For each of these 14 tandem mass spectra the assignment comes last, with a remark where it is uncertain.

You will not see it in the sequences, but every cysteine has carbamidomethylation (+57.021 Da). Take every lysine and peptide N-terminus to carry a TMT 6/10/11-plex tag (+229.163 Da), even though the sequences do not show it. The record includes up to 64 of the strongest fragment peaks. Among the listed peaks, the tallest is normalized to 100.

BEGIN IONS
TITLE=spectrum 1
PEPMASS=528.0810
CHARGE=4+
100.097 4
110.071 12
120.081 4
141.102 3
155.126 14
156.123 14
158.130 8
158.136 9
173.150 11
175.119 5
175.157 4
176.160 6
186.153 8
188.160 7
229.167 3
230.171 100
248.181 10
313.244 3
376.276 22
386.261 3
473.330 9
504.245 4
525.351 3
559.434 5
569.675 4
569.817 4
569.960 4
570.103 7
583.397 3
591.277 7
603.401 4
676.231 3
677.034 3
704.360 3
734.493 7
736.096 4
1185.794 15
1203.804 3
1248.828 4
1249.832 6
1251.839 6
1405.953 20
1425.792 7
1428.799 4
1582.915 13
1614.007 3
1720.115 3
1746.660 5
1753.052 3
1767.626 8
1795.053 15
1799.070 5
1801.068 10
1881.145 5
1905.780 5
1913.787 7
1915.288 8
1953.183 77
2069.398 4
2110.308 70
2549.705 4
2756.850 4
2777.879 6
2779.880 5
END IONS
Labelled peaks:
230.171	tag ion
376.276	y1
1405.953	y6
591.277	b3
504.245	b2
120.081	immonium F
704.360	b4
1720.115	y9
Interpretation: CNSLPAKFKK
ID confidence: 90%
Alternatives: n/a
Error: -0.1 ppm; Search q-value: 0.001; Observed mass: 2108.295 Da

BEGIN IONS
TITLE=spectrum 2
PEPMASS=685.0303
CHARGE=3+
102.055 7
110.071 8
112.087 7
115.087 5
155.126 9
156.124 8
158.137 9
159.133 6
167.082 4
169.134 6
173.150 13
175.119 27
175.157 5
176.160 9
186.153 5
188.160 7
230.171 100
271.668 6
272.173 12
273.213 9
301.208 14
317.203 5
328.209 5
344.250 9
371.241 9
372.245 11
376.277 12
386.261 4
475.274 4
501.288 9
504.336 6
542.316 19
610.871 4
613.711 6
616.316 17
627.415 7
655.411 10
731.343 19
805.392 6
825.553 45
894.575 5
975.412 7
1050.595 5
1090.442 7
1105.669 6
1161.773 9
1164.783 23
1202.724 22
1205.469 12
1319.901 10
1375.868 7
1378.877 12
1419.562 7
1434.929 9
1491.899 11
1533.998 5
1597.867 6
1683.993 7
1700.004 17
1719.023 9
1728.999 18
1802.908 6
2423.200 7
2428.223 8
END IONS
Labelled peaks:
230.171	tag ion
825.553	y5
175.119	y1
1202.724	y9-H3PO4
542.316	b3-H3PO4
655.411	b4-H3PO4
371.241	y3
112.087	immonium R-NH3
1105.669	y8-H3PO4
271.668	b3-H3PO4 2+
894.575	y6-H3PO4
328.209	b4-H3PO4 2+
Interpretation: RSS(+79.97)LPPNS(+79.97)PKPVR
ID confidence: 55%
Alternatives: RS(+79.97)SLPPNS(+79.97)PKPVR (confidence 40%)
Observed mass: 2052.069 Da

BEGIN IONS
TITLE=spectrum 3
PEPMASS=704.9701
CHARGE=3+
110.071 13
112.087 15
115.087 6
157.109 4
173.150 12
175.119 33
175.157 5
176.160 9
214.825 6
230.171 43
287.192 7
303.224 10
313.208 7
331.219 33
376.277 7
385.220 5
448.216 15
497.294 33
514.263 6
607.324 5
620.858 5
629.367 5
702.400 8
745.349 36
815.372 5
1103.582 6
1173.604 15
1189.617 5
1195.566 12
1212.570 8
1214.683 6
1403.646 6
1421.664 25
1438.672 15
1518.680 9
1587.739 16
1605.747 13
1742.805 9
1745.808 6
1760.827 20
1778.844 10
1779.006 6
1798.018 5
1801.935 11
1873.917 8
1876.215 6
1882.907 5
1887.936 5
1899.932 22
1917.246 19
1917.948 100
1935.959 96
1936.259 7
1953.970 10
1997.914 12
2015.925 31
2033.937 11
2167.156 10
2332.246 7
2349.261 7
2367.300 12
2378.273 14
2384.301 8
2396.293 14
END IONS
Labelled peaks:
230.171	tag ion
745.349	y7
175.119	y1
331.219	b1
497.294	b3-H3PO4
1438.672	b11-H3PO4
448.216	y4
112.087	immonium R-NH3
110.071	immonium H
303.224	a1
1103.582	b8-H3PO4
157.109	y1-H2O
Interpretation: TPS(+79.97)PESHRS(+79.97)PAEGSER
ID confidence: 80%
Alternatives: TPSPES(+79.97)HRS(+79.97)PAEGSER (confidence 5%)
Observed mass: 2111.888 Da

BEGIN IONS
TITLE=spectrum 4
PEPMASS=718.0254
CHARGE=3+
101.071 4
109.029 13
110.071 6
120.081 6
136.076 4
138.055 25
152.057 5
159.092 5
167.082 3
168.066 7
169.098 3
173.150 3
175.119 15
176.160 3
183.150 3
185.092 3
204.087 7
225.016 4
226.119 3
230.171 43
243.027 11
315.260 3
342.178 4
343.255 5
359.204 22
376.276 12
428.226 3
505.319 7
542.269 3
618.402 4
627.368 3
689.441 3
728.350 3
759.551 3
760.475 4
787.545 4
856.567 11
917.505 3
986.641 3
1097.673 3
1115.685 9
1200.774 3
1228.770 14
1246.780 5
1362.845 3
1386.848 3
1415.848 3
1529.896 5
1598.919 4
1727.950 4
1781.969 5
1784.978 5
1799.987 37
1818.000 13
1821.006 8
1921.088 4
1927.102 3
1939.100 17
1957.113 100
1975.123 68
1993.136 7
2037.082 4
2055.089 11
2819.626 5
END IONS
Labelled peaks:
230.171	tag ion
359.204	y3
175.119	y1
1228.770	b8-H3PO4
856.567	b4-H2O
1115.685	b7-H3PO4
343.255	b1
159.092	immonium W
342.178	y3-NH3
787.545	b3
542.269	y5-H3PO4
315.260	a1
728.350	y6-H3PO4
428.226	y4-H3PO4
759.551	a3
Interpretation: LSKSSAT(+79.97)LWNS(+79.97)PSR
ID confidence: 35%
Alternatives: LSKS(+79.97)SATLWNS(+79.97)PSR (confidence 35%); LSKSS(+79.97)ATLWNS(+79.97)PSR (confidence 25%)
Observed mass: 2151.054 Da

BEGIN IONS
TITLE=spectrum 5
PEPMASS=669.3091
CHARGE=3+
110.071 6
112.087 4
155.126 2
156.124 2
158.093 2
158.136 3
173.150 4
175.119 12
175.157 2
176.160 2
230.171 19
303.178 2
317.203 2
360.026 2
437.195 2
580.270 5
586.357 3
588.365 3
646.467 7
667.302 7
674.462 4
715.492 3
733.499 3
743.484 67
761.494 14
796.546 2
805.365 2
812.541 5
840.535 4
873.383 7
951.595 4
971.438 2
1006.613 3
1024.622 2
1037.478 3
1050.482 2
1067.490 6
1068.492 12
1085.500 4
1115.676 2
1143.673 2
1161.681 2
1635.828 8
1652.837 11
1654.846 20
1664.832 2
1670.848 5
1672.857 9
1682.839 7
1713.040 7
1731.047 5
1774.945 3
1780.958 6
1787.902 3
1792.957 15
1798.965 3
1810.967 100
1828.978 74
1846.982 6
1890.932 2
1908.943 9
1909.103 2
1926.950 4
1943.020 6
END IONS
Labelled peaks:
743.484	b3-H3PO4
230.171	tag ion
175.119	y1
873.383	y9-H3PO4
646.467	a2
110.071	immonium H
1067.490	y11-H3PO4
580.270	y6
112.087	immonium R-NH3
840.535	b4-H3PO4
674.462	b2
1024.622	b6-H3PO4
437.195	y9-H3PO4 2+
317.203	b1
158.093	y1-NH3
1161.681	b7-H3PO4
Interpretation: SKS(+79.97)PPSHS(+79.97)GSSSSR
ID confidence: 65%
Alternatives: SKS(+79.97)PPS(+79.97)HSGSSSSR (confidence 35%)
Observed mass: 2004.905 Da

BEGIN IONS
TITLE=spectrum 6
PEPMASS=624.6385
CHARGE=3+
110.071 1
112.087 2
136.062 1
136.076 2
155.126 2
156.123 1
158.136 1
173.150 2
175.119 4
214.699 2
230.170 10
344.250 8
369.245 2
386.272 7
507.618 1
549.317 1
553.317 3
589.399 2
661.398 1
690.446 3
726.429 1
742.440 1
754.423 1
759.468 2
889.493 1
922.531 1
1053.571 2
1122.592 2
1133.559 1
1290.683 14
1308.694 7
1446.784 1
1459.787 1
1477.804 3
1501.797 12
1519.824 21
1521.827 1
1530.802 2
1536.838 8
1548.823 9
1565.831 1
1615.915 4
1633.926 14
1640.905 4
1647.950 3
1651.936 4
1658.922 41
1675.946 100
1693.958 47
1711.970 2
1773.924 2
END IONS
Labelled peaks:
230.170	tag ion
386.272	b1
175.119	y1
690.446	y4
589.399	y3
112.087	immonium R-NH3
136.076	immonium Y
759.468	y5-H3PO4
1053.571	y7-H3PO4
922.531	y6-H3PO4
1133.559	y7-H2O
754.423	b5-H3PO4
Interpretation: RPAS(+79.97)MYS(+79.97)TGKR
ID confidence: 90%
Alternatives: n/a
Error: +0.3 ppm; Observed mass: 1870.894 Da

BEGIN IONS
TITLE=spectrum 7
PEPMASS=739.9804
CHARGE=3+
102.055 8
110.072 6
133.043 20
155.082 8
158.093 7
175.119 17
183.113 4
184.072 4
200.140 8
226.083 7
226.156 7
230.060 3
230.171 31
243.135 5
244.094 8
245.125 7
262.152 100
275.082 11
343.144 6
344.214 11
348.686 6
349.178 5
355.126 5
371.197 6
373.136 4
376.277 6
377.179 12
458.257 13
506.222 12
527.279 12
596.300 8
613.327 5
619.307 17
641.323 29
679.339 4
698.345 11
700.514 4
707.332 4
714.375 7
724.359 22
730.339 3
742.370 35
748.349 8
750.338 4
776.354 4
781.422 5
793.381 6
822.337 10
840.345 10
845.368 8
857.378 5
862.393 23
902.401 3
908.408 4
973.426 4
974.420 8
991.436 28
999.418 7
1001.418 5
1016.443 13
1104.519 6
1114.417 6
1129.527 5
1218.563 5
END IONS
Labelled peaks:
262.152	y2
742.370	b5-H3PO4
230.171	tag ion
641.323	b4-H3PO4
991.436	y8
862.393	y7
133.043	immonium C(cam)
175.119	y1
619.307	y5
458.257	b2
1016.443	b7-H3PO4
506.222	y4
377.179	y3
527.279	b3-H3PO4
344.214	b1
275.082	int. CN
822.337	b5-H2O
840.345	b5
244.094	int. EN
748.349	y6
845.368	y7-NH3
102.055	immonium E
158.093	y1-NH3
226.083	int. EN-H2O
245.125	y2-NH3
1114.417	b7
1104.519	y9
1129.527	b8-H3PO4
1218.563	y10
243.135	int. IE
355.126	int. ENE-H2O
373.136	int. ENE
973.426	y8-H2O
902.401	b6-H3PO4
730.339	y6-H2O
Interpretation: NNS(+79.97)NTCNIENELEDSR
ID confidence: 99%
Alternatives: n/a
Error: -0.6 ppm; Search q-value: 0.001; Observed mass: 2216.919 Da

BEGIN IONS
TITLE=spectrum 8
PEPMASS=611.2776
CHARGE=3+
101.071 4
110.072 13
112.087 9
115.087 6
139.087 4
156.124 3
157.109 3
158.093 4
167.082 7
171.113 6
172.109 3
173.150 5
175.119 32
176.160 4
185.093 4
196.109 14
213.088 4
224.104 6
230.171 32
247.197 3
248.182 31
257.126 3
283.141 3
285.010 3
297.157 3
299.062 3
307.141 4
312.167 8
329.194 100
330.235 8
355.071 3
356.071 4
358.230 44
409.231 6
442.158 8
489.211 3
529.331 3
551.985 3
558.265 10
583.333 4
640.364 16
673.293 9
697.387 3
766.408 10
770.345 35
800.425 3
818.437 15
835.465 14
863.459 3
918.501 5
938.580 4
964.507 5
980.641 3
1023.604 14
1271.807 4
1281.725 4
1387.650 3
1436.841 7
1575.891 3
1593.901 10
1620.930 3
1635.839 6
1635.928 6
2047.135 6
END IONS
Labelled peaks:
329.194	y3
358.230	b1
770.345	y7
175.119	y1
230.171	tag ion
640.364	b4
766.408	b6-H3PO4
558.265	y5
673.293	y6
112.087	immonium R-NH3
442.158	int. PDND
330.235	a1
312.167	y3-NH3
964.507	b8-H3PO4
158.093	y1-NH3
185.093	int. PD-CO
213.088	int. PD
101.071	immonium Q
697.387	b5
863.459	b7-H3PO4
157.109	y1-H2O
283.141	int. PGQ
Interpretation: QPGQGS(+79.97)PTPDNDPGR
ID confidence: 85%
Alternatives: QPGQGSPT(+79.97)PDNDPGR (confidence 10%)
Error: +0.5 ppm; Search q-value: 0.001; Observed mass: 1830.811 Da

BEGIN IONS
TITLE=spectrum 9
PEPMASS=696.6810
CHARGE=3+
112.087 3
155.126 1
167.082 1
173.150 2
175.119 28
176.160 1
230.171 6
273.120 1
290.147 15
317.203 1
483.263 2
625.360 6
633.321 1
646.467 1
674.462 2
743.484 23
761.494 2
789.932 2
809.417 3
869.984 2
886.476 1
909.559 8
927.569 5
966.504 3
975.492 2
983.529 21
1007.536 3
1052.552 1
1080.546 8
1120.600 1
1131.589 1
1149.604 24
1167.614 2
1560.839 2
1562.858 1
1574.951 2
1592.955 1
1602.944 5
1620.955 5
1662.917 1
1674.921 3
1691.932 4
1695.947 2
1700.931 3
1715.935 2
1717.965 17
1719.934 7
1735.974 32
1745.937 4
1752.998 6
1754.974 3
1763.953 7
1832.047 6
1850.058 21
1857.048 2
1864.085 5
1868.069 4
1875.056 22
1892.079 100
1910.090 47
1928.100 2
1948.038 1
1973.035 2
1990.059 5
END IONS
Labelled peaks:
175.119	y1
1149.604	y10-H3PO4
743.484	b3-H3PO4
983.529	y8
290.147	y2
230.171	tag ion
112.087	immonium R-NH3
1700.931	b11-H3PO4
966.504	y8-NH3
1007.536	b5-H3PO4
483.263	y8-H2O 2+
674.462	b2
1052.552	y9-H3PO4
317.203	b1
273.120	y2-NH3
886.476	y7
646.467	a2
633.321	y5
Interpretation: SKS(+79.97)PS(+79.97)PPRLTEDR
ID confidence: 99%
Alternatives: n/a
Error: -0.4 ppm; Observed mass: 2087.021 Da

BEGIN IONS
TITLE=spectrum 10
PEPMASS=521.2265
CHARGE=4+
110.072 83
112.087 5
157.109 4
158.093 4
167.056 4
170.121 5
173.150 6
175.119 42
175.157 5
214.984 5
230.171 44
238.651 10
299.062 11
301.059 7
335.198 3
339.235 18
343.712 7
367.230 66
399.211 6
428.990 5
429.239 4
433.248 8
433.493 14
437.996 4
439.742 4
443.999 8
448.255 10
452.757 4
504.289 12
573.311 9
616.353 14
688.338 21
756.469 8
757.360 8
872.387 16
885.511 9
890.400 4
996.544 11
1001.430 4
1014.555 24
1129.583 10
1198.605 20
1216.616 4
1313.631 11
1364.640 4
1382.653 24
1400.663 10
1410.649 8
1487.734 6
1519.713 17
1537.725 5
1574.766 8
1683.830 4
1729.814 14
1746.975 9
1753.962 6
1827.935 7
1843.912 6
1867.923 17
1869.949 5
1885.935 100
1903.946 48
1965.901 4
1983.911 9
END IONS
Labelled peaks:
110.072	immonium H
367.230	b1
230.171	tag ion
175.119	y1
1014.555	y6
688.338	b4-H3PO4
1198.605	y8-H3PO4
339.235	a1
616.353	int. EEK
504.289	b2
996.544	y6-H2O
1313.631	y9-H3PO4
1129.583	y7
573.311	b3-H3PO4
885.511	y5
756.469	y4
399.211	y3
112.087	immonium R-NH3
158.093	y1-NH3
157.109	y1-H2O
Interpretation: HHS(+79.97)DS(+79.97)DEEKSHR
ID confidence: 99%
Alternatives: n/a
Error: -0.1 ppm; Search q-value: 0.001; Observed mass: 2080.877 Da

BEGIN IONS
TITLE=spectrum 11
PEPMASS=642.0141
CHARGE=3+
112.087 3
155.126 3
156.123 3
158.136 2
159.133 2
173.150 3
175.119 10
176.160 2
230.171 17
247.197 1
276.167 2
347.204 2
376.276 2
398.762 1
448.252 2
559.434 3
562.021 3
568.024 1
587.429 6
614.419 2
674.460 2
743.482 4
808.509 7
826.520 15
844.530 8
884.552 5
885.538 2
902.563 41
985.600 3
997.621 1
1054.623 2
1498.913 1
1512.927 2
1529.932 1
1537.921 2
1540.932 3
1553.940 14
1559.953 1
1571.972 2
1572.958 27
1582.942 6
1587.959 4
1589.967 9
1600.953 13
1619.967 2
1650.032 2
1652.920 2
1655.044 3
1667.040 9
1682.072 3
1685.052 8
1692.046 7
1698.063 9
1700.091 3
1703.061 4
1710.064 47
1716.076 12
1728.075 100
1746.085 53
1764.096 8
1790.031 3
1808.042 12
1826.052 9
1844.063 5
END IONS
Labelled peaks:
902.563	y6
230.171	tag ion
175.119	y1
587.429	b1
884.552	y6-H2O
743.482	b3-H3PO4
112.087	immonium R-NH3
559.434	a1
985.600	y7-H3PO4
674.460	b2
347.204	y3
276.167	y2
448.252	y4
885.538	y6-NH3
Interpretation: KSS(+79.97)T(+79.97)PKTATR
ID confidence: 85%
Alternatives: n/a
Error: +0.2 ppm; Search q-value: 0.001; Observed mass: 1923.020 Da

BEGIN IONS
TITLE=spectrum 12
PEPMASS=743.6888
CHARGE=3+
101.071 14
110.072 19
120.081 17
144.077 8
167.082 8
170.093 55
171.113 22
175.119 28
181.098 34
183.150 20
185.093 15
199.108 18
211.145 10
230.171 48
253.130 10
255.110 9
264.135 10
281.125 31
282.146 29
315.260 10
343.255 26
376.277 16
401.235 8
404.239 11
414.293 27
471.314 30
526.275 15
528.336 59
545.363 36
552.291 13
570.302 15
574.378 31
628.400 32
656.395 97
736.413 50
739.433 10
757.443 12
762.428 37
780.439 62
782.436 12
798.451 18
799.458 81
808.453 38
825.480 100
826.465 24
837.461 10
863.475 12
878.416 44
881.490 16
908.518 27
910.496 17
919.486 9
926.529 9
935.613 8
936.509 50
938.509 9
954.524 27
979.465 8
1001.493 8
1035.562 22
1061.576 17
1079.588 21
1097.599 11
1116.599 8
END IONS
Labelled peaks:
656.395	b5
780.439	y7-H3PO4
528.336	b4
230.171	tag ion
878.416	y7
628.400	a5
471.314	b3
175.119	y1
414.293	b2
954.524	b8-H3PO4
343.255	b1
826.465	b7-H3PO4
1079.588	y10-H3PO4
881.490	y8-H3PO4
570.302	y5-H3PO4
101.071	immonium Q
757.443	b6
739.433	b6-H2O
315.260	a1
979.465	y8
Interpretation: LAGGQTS(+79.97)QPTTPLTS(+79.97)PQR
ID confidence: 75%
Alternatives: LAGGQTS(+79.97)QPTTPLT(+79.97)SPQR (confidence 15%)
Observed mass: 2228.045 Da

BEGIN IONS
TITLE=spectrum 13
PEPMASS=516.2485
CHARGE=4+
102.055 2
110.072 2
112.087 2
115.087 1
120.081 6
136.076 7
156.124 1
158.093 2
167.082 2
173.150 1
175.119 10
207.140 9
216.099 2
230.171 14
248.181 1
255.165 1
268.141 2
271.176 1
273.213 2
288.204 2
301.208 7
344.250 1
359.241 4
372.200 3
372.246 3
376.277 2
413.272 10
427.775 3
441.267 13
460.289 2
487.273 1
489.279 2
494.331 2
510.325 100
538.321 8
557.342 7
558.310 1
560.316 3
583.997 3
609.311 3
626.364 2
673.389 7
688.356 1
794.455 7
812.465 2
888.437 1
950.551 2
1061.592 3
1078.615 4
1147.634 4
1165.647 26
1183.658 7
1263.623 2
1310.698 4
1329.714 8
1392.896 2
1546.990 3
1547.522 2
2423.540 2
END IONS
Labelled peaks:
1165.647	y11-H3PO4
230.171	tag ion
441.267	b3-H3PO4
175.119	y1
538.321	b4-H3PO4
794.455	y8-H3PO4
301.208	b1
557.342	y5
136.076	immonium Y
1078.615	y10-H3PO4
359.241	y3
372.200	int. SQR
372.246	b2
460.289	y4
273.213	a1
626.364	y6-H3PO4
112.087	immonium R-NH3
288.204	y2
158.093	y1-NH3
950.551	y9-H3PO4
1263.623	y11
271.176	y2-NH3
344.250	a2
Interpretation: AAS(+79.97)PYSQRPAS(+79.97)PTAIR
ID confidence: 90%
Alternatives: AAS(+79.97)PYS(+79.97)QRPASPTAIR (confidence 5%)
Error: +0.0 ppm; Observed mass: 2060.965 Da

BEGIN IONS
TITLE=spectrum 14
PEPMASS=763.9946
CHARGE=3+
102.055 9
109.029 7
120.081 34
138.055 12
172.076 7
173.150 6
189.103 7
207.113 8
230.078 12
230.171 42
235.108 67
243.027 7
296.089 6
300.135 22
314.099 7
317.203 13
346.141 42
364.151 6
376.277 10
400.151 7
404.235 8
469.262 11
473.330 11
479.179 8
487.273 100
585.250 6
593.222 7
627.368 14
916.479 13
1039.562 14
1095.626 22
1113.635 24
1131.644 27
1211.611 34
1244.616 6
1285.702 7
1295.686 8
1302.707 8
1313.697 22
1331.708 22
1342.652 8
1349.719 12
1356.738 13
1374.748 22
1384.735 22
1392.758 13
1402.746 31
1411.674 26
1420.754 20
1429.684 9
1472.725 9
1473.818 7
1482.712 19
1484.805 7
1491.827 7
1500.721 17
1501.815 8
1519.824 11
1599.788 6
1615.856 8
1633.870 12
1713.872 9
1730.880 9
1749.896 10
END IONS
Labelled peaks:
487.273	b3-H3PO4
235.108	y2-H3PO4
230.171	tag ion
120.081	immonium F
1211.611	b7
1402.746	b10-H3PO4
1411.674	b9-H2O
1113.635	b7-H3PO4
1331.708	b9-H3PO4
1482.712	b10-H2O
1500.721	b10
1039.562	b5
627.368	int. PKGD
317.203	b1
230.078	int. ND
1472.725	a10
1429.684	b9
102.055	immonium E
1730.880	b13-H3PO4
1342.652	b8
404.235	b2
1501.815	b11-H3PO4
479.179	y4-H3PO4
1615.856	b12-H3PO4
593.222	y5-H3PO4
585.250	b3
364.151	y3-H3PO4
1599.788	b11
Interpretation: SST(+79.97)PKGDMSAVNDES(+79.97)F
ID confidence: 95%
Alternatives: n/a
Error: -2.6 ppm; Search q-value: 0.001; Observed mass: 2288.962 Da

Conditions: The sample was taken from Homo sapiens. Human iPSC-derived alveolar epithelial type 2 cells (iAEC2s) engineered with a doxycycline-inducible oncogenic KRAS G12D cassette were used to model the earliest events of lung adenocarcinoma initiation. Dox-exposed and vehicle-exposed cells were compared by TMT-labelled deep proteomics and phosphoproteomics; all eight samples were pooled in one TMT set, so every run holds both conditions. Digestion: trypsin. Tandem mass spectra were obtained on Q Exactive HF-X. The software merged each recognised isotope cluster into one peak at charge 1.